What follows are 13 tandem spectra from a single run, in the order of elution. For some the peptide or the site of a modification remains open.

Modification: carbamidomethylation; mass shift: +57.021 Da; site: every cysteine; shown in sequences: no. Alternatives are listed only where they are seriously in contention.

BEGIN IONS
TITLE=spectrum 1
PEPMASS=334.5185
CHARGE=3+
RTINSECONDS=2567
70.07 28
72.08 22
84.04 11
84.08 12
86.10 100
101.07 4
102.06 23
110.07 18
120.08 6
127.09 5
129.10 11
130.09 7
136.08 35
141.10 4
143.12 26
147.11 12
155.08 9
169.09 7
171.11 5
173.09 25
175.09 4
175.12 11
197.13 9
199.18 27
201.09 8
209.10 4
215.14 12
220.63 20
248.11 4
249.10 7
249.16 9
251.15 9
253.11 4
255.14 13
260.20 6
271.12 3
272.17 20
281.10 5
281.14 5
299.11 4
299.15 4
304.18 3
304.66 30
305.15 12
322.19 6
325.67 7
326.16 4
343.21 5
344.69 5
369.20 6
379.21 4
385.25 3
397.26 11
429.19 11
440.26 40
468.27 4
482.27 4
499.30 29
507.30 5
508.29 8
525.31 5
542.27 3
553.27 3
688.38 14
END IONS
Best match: AELYQHLK
Conf.: confident
Order not shown by the fragments: A1-E2
Annotation:
| m/z | ion |
|---|---|
| 147.11 | y1 |
| 260.20 | y2 |
| 397.26 | y3 |
| 525.31 | y4 |
| 688.38 | y5 |
| 344.69 | y5 2+ |
| 201.09 | b2 |
| 129.10 | y1-H2O |
| 130.09 | y1-NH3 |
| 507.30 | y4-H2O |
| 508.29 | y4-NH3 |
| 173.09 | a2 |
| 379.21 | int(QHL) |
| 429.19 | int(YQH) |
| 542.27 | int(LYQH) |
| 84.04 | immonium E-H2O |
| 84.08 | immonium K-NH3 |
| 86.10 | immonium L/I |
| 101.07 | immonium Q |
| 102.06 | immonium E |
| 110.07 | immonium H |
| 136.08 | immonium Y |

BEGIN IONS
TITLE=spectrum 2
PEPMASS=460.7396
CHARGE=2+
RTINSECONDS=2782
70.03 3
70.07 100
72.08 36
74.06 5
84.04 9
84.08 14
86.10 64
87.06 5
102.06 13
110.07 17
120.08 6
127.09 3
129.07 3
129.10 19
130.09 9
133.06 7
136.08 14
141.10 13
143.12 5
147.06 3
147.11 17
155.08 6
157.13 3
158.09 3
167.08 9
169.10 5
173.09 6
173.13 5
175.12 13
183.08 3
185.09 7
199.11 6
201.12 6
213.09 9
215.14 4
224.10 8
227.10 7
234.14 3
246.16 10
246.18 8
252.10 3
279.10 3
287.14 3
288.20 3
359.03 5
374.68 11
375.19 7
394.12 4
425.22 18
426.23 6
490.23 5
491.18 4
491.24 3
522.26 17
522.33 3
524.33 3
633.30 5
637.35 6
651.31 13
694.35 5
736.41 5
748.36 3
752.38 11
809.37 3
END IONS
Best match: [-17.0265]-QTADIYVK
Conf.: confident
Order not shown by the fragments: Q1-T2, I5-Y6
Annotation:
| m/z | ion |
|---|---|
| 147.11 | y1 |
| 246.18 | y2 |
| 522.33 | y4 |
| 637.35 | y5 |
| 213.09 | b2 |
| 129.10 | y1-H2O |
| 130.09 | y1-NH3 |
| 84.04 | a1 |
| 185.09 | a2 |
| 72.08 | immonium V |
| 74.06 | immonium T |
| 84.08 | immonium K-NH3 |
| 86.10 | immonium L/I |
| 136.08 | immonium Y |

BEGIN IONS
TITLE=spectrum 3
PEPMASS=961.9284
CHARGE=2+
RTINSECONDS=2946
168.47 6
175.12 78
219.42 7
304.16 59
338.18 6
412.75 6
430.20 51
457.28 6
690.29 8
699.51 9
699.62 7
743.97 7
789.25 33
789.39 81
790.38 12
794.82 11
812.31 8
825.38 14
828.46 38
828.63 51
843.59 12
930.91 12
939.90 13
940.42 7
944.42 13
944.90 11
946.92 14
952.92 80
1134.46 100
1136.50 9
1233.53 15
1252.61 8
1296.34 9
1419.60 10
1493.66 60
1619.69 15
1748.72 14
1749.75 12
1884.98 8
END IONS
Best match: GSERPSSSSGSDVWAEER
Conf.: probable
Order not shown by the fragments: G1-E3, P5-D12, A15-E16
Annotation:
| m/z | ion |
|---|---|
| 175.12 | y1 |
| 304.16 | y2 |
| 789.39 | y6 |
| 1493.66 | y14 |
| 825.38 | y15 2+ |
| 430.20 | b4 |
| 1134.46 | b12 |
| 1233.53 | b13 |
| 1419.60 | b14 |
| 1619.69 | b16 |
| 1748.72 | b17 |
| 690.29 | y13-NH3 2+ |
| 952.92 | precursor-H2O 2+ |

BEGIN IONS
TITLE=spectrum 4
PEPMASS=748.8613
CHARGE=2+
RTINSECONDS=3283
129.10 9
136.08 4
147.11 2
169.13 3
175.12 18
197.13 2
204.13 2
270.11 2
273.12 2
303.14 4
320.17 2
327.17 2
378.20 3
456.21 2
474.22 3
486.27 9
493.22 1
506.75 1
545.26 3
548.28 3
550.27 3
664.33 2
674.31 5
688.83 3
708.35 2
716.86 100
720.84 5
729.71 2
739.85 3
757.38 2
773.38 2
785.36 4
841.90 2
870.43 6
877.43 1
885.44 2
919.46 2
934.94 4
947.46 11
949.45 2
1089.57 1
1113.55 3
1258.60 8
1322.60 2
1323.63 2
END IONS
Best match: YRVEQVGDM[+15.9949]IDR
Conf.: probable
Order not shown by the fragments: Y1-R2, V3-E4, Q5-D8, M9-D11
Annotation:
| m/z | ion |
|---|---|
| 175.12 | y1 |
| 550.27 | y4 |
| 320.17 | b2 |
| 548.28 | b4 |
| 947.46 | b8 |
| 1322.60 | b11 |
| 273.12 | y2-NH3 |
| 486.27 | y4-CH4SO |
| 757.38 | y7-CH4SO |
| 885.44 | y8-CH4SO |
| 1113.55 | y10-CH4SO |
| 303.14 | b2-NH3 |
| 1258.60 | b11-CH4SO |
| 919.46 | a8 |
| 716.86 | precursor-CH4SO 2+ |
| 739.85 | precursor-H2O 2+ |
| 136.08 | immonium Y |

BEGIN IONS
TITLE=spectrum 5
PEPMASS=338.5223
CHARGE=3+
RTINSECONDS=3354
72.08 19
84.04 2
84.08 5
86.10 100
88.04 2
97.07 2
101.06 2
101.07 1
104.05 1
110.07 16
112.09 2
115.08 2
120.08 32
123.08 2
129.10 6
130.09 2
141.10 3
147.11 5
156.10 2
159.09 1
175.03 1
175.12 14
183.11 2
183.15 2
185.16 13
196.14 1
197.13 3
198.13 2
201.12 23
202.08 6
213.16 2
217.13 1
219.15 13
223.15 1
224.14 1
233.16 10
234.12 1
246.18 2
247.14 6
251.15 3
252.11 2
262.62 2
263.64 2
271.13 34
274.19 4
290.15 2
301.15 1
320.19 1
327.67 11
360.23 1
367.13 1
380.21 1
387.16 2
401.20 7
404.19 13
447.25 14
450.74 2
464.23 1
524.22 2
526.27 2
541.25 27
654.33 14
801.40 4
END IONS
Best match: IVFLHNDR
Conf.: confident
Order not shown by the fragments: none
Annotation:
| m/z | ion |
|---|---|
| 175.12 | y1 |
| 290.15 | y2 |
| 404.19 | y3 |
| 541.25 | y4 |
| 271.13 | y4 2+ |
| 654.33 | y5 |
| 327.67 | y5 2+ |
| 801.40 | y6 |
| 401.20 | y6 2+ |
| 450.74 | y7 2+ |
| 213.16 | b2 |
| 360.23 | b3 |
| 387.16 | y3-NH3 |
| 524.22 | y4-NH3 |
| 262.62 | y4-NH3 2+ |
| 185.16 | a2 |
| 219.15 | int(VF-CO) |
| 223.15 | int(LH-CO) |
| 247.14 | int(VF) |
| 251.15 | int(LH) |
| 252.11 | int(HN) |
| 367.13 | int(HND) |
| 72.08 | immonium V |
| 86.10 | immonium L/I |
| 88.04 | immonium D |
| 110.07 | immonium H |
| 112.09 | immonium R-NH3 |
| 120.08 | immonium F |

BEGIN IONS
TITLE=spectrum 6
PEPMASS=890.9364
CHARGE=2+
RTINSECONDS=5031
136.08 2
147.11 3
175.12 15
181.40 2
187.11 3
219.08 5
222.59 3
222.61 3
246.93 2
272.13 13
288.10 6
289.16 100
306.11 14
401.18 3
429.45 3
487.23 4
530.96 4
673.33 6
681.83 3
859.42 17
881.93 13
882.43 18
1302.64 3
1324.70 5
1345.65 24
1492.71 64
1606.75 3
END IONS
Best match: SMSLPSYRPLTSGDNR
Conf.: probable
Order not shown by the fragments: S1-M2, P5-R8, P9-D14
Annotation:
| m/z | ion |
|---|---|
| 175.12 | y1 |
| 289.16 | y2 |
| 859.42 | y8 |
| 681.83 | y12 2+ |
| 219.08 | b2 |
| 306.11 | b3 |
| 1492.71 | b14 |
| 1606.75 | b15 |
| 272.13 | y2-NH3 |
| 1345.65 | y12-NH3 |
| 673.33 | y12-NH3 2+ |
| 288.10 | b3-H2O |
| 1302.64 | b12-H2O |
| 881.93 | precursor-H2O 2+ |
| 882.43 | precursor-NH3 2+ |
| 136.08 | immonium Y |

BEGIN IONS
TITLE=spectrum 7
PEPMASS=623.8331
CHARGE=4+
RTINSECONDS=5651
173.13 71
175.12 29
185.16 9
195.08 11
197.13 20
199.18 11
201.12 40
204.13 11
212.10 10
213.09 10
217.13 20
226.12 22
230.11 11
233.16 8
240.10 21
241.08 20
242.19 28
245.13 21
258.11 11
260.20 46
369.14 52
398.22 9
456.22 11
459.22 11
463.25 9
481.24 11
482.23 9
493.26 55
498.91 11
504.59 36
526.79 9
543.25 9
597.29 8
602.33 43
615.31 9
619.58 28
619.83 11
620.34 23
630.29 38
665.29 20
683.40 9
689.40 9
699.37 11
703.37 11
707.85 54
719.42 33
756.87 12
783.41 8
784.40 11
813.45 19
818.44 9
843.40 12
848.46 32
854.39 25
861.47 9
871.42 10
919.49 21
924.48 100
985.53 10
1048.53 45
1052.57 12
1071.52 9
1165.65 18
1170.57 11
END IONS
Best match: QEQLKEDQQTVLKPQFYEIK
Conf.: probable
Order not shown by the fragments: Q1-E2, Q3-D7, T10-V11, P14-Q15, F16-E18, I19-K20
Annotation:
| m/z | ion |
|---|---|
| 260.20 | y2 |
| 699.37 | y5 |
| 924.48 | y7 |
| 1052.57 | y8 |
| 526.79 | y8 2+ |
| 1165.65 | y9 |
| 683.40 | y11 2+ |
| 258.11 | b2 |
| 871.42 | b7 |
| 242.19 | y2-H2O |
| 240.10 | b2-H2O |
| 241.08 | b2-NH3 |
| 369.14 | b3-NH3 |
| 481.24 | b4-H2O |
| 482.23 | b4-NH3 |
| 854.39 | b7-NH3 |
| 230.11 | a2 |
| 619.58 | precursor-NH3 4+ |
| 665.29 | int(PQFYE) |
| 619.83 | precursor-NH3 4+ isotope |
Further peaks fit a co-eluting peptide: TVETEAVQMLK, 2+, precursor 624.83. Ions: b2 201.12, y6 689.40, y7 818.44, y8 919.49, y9 1048.53

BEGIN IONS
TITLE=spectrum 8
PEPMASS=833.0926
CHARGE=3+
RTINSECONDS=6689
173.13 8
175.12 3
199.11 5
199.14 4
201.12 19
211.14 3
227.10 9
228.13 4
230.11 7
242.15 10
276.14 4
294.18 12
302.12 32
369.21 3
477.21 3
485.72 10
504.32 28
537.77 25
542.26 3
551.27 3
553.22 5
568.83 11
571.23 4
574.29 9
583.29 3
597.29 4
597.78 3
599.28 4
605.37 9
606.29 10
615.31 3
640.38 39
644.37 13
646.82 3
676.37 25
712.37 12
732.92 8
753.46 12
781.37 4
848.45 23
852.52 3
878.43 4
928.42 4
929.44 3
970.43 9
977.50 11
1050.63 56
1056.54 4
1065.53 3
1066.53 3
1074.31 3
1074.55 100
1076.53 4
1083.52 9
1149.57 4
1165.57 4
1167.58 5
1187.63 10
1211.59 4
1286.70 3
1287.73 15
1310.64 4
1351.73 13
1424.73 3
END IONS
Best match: M[+15.9949]KYSTNTQIQVLPEGGETPIFK
Conf.: confident
Order not shown by the fragments: M1-K2, Y3-Q8, G15-E17, P19-I20, F21-K22
Annotation:
| m/z | ion |
|---|---|
| 294.18 | y2 |
| 504.32 | y4 |
| 605.37 | y5 |
| 848.45 | y8 |
| 977.50 | y9 |
| 1074.55 | y10 |
| 537.77 | y10 2+ |
| 1187.63 | y11 |
| 1286.70 | y12 |
| 276.14 | b2 |
| 970.43 | b8 |
| 485.72 | b8 2+ |
| 1083.52 | b9 |
| 542.26 | b9 2+ |
| 606.29 | b10 2+ |
| 1310.64 | b11 |
| 712.37 | b12 2+ |
| 1056.54 | y10-H2O |
| 477.21 | b8-NH3 2+ |
| 597.29 | b10-H2O 2+ |
| 597.78 | b10-NH3 2+ |
| 646.82 | b11-H2O 2+ |
| 199.11 | int(TP) |
| 211.14 | int(LP) |
| 227.10 | int(PE) |
| 228.13 | int(QV) |
| 230.11 | int(TQ) |
| 242.15 | int(QI) |

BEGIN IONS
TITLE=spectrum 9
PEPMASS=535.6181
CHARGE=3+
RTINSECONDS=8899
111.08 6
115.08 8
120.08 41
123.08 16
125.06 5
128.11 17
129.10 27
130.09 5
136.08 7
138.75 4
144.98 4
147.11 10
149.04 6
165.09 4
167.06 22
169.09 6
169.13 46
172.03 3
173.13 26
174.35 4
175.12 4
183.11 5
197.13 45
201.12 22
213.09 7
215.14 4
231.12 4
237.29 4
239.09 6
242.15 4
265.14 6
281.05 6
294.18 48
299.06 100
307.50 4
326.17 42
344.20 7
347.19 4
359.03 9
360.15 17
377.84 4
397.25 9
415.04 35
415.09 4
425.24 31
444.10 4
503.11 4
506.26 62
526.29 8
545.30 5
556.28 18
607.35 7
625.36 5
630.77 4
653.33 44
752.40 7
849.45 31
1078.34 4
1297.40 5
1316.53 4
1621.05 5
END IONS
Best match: VTPVEVMPVFPDFK
Conf.: confident
Order not shown by the fragments: V1-T2, P3-V4, P11-D12
Annotation:
| m/z | ion |
|---|---|
| 147.11 | y1 |
| 294.18 | y2 |
| 506.26 | y4 |
| 653.33 | y5 |
| 752.40 | y6 |
| 849.45 | y7 |
| 201.12 | b2 |
| 397.25 | b4 |
| 526.29 | b5 |
| 625.36 | b6 |
| 129.10 | y1-H2O |
| 130.09 | y1-NH3 |
| 183.11 | b2-H2O |
| 607.35 | b6-H2O |
| 173.13 | a2 |
| 326.17 | int(PVE) |
| 344.20 | int(PVF) |
| 360.15 | int(FPD) |
| 425.24 | int(PVEV) |
| 556.28 | int(PVEVM) |
| 120.08 | immonium F |

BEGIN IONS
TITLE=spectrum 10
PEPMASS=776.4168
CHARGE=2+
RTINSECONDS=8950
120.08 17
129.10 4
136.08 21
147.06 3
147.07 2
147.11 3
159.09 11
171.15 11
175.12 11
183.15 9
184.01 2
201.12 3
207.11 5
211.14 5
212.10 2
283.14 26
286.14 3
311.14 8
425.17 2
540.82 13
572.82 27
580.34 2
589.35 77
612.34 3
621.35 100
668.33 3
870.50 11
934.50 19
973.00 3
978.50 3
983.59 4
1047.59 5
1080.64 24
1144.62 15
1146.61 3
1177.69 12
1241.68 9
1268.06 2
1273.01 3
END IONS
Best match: YFPPLGSIM[+15.9949]ILER
Conf.: probable
Order not shown by the fragments: Y1-F2, G6-E12
Annotation:
| m/z | ion |
|---|---|
| 175.12 | y1 |
| 934.50 | y8 |
| 1047.59 | y9 |
| 1144.62 | y10 |
| 572.82 | y10 2+ |
| 1241.68 | y11 |
| 621.35 | y11 2+ |
| 311.14 | b2 |
| 870.50 | y8-CH4SO |
| 983.59 | y9-CH4SO |
| 1080.64 | y10-CH4SO |
| 540.82 | y10-CH4SO 2+ |
| 1177.69 | y11-CH4SO |
| 589.35 | y11-CH4SO 2+ |
| 612.34 | y11-H2O 2+ |
| 283.14 | a2 |
| 183.15 | int(PL-CO) |
| 201.12 | int(SI) |
| 211.14 | int(PL) |
| 120.08 | immonium F |
| 136.08 | immonium Y |

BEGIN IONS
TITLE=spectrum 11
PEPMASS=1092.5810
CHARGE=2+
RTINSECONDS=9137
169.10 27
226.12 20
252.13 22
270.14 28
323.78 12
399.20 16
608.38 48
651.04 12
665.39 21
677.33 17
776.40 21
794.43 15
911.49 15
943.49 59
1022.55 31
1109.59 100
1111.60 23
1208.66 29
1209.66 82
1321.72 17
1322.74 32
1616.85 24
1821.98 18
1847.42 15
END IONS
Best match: LSVPATFM[+15.9949]LVSLDEGPGPPIK
Conf.: probable
Order not shown by the fragments: L1-M8, L12-D13, P16-K21
Annotation:
| m/z | ion |
|---|---|
| 608.38 | y6 |
| 665.39 | y7 |
| 794.43 | y8 |
| 1022.55 | y10 |
| 1109.59 | y11 |
| 1208.66 | y12 |
| 1321.72 | y13 |
| 252.13 | int(PGP) |
| 270.14 | int(PAT) |
| 677.33 | int(PATFM[+15.9949]L) |

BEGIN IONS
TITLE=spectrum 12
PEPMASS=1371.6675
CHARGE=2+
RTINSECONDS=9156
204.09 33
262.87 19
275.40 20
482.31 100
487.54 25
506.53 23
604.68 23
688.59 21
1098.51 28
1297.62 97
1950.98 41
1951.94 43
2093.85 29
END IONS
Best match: VFLTDTDPSENLIAQGEDEWPPLR
Conf.: possible
Annotation:
| m/z | ion |
|---|---|
| 482.31 | y4 |
| 1098.51 | y9 |
| 1297.62 | y11 |
| 1950.98 | y17 |

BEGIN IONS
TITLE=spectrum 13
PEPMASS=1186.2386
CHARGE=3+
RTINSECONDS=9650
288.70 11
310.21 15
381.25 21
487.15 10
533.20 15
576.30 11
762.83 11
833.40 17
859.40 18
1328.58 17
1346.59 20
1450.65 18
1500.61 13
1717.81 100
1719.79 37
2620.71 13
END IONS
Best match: NEAAM[+15.9949]PTADAGSTLPVIAIPGIMEDELEQTGAEAK
Conf.: possible
Annotation:
| m/z | ion |
|---|---|
| 576.30 | y6 |
| 833.40 | y8 |
| 1450.65 | y13 |
| 1717.81 | y16 |
| 859.40 | y16 2+ |
| 533.20 | b5 |
| 1346.59 | b14 |
| 1328.58 | b14-H2O |
| 310.21 | int(LPV) |
| 381.25 | int(PVIA) |

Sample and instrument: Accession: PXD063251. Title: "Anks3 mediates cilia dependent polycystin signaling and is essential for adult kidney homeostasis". The sample is from Mus musculus. Experimental condition: strain: Pkd1 flox/flox; Pax8rtTA; TetOCre; material: primary kidney cell culture; extract: anti-Anks3 immunoprecipitate, 75 kDa gel band. Digestion of the proteins employed trypsin. Spectra were acquired on Q Exactive Plus.